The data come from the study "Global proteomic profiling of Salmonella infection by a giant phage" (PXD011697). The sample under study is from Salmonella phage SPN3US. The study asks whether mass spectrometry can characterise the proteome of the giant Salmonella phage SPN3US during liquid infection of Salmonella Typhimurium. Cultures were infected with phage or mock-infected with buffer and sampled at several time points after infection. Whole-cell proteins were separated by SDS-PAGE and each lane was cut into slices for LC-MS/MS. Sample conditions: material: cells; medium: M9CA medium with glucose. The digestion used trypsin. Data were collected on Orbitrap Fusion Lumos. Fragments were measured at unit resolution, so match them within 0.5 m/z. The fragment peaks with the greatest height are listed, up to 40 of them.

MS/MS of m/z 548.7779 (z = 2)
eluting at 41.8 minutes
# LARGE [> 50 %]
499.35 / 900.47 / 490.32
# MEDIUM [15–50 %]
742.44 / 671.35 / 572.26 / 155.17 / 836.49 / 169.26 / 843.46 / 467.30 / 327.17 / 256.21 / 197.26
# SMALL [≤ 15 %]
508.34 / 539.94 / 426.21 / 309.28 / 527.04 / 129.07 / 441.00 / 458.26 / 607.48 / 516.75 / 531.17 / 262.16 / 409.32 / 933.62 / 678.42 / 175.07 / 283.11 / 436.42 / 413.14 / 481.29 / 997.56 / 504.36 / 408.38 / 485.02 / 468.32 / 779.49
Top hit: VPGTAVYM[Oxidation]SR
Est. probability: 99%
Elemental formula: C47H77N13O15S; Theoretical neutral mass: 1095.5383 Da; Share of listed intensity explained: 63%; Bond coverage: 9 of 9; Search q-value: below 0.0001; Measured neutral mass: 1095.541 Da; Order taken from the database: none
Identified fragments: 175.07 -> y1, 262.16 -> y2, 409.32 -> y3, 572.26 -> y4, 671.35 -> y5, 742.44 -> y6, 843.46 -> y7, 900.47 -> y8, 997.56 -> y9, 499.35 -> y9++, 197.26 -> b2, 426.21 -> b5, 490.32 -> y9-H2O++, 408.38 -> b5-H2O, 169.26 -> a2, 327.17 -> a4 or y5-H2O++, 539.94 -> parent-H2O++